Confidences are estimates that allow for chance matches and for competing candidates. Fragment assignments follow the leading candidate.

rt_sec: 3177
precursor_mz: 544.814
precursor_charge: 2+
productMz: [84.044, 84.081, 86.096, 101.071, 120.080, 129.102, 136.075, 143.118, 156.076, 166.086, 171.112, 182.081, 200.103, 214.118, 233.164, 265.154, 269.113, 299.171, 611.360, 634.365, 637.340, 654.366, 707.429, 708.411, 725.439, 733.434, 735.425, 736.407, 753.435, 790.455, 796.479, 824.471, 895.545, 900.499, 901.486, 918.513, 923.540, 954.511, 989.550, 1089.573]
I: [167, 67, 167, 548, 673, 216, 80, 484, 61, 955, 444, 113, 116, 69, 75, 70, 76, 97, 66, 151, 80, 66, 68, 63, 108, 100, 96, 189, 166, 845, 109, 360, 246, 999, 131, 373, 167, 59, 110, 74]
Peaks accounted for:
- 166.086: y1
- 265.154: y2
- 634.365: y6
- 733.434: y7
- 790.455: y8
- 918.513: y9
- 989.550: y10
- 171.112: b2
- 299.171: b3
- 611.360: b6
- 824.471: b9
- 923.540: b10
- 901.486: y9-17
- 143.118: a2
- 796.479: a9
- 895.545: a10
- 200.103: int. AQ
- 214.118: int. VGG
- 84.044: imm Q-17
- 101.071: imm Q
- 120.080: imm F
Putative peptide: VAQGVRVGGVF
Match confidence: almost certain
Other contenders: none in contention
Mods: none
Intensity explained: 69%
Bonds covered: 8 of 10
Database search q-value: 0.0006
Protein: Mth938 domain-containing protein (AAMDC, Q9H7C9)
Neutral mass: 1087.613 Da
Residues the ladder does not order: V7-G9

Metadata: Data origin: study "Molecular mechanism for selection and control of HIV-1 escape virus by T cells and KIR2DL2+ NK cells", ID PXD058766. The study's record names Homo sapiens and Human immunodeficiency virus 1. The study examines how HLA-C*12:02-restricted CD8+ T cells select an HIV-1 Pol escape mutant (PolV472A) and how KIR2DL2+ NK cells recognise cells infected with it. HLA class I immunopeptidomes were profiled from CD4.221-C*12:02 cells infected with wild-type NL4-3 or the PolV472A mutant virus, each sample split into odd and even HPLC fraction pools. Conditions of this sample: strain: CD4.221-C*12:02; material: B lymphoblastoid cells; treatment: HIV-1 NL4-3 infection; genotype: virus wild type; time: 3 days post infection; extract: HLA class I peptides (W6/32 immunoprecipitation); fraction: odd fraction pool. No protease step here; the peptides were measured undigested. Acquisition instrument: Q Exactive HF.